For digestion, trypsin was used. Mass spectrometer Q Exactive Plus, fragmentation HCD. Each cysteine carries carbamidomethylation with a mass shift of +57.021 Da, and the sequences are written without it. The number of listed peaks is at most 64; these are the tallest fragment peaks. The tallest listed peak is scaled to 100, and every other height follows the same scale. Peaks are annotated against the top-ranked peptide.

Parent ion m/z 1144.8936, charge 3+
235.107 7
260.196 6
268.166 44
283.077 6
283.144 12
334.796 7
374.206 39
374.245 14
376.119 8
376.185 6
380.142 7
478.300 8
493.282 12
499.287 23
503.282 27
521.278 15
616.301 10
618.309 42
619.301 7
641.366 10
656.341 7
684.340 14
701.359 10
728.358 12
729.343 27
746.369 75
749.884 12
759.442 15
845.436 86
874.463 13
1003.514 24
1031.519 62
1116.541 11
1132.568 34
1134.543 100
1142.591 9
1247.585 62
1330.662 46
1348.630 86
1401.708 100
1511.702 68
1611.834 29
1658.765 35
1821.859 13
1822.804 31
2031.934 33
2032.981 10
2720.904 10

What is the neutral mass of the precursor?
The value is 3431.659 Da, the product of (m/z − 1.00728) and 3.

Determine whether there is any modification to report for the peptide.
None.

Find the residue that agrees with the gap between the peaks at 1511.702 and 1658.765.
The spacing of 147.063 matches phenylalanine (F), whose residue mass is 147.068.

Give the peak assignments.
[(260.196, "y2 +LK"), (374.245, "y3 +N"), (503.282, "y4 +E"), (618.309, "y5 +D"), (746.369, "y6 +Q"), (845.436, "y7 +V"), (1031.519, "y8 +W"), (1132.568, "y9 +T"), (1247.585, "y10 +D"), (1348.630, "y11 +T"), (1511.702, "y12 +Y"), (1658.765, "y13 +F"), (1821.859, "y14 +Y"), (2031.934, "y16 +PI"), (499.287, "b5"), (759.442, "b7 +FI"), (874.463, "b8 +D"), (1003.514, "b9 +E"), (1134.543, "b10 +M"), (616.301, "b11++ +P"), (1330.662, "b12 +V"), (1401.708, "b13 +A"), (701.359, "b13++"), (749.884, "b14++ +P"), (1611.834, "b15 +I"), (728.358, "y6-H2O"), (729.343, "y6-NH3"), (1116.541, "b10-H2O"), (268.166, "internal-PVA"), (374.206, "internal-PIY"), (376.119, "internal-DEM"), (376.185, "internal-FID"), (380.142, "internal-YTD"), (478.300, "internal-PVAPI"), (521.278, "internal-PIYF"), (641.366, "internal-PVAPIY"), (684.340, "internal-PIYFY")]

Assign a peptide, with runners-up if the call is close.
{"KAEGIFIDEMPVAPIYFYTDTWVQDENLK": 0.99}

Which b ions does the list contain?
b5, b7, b8, b9, b10, b11, b12, b13, b14 and b15.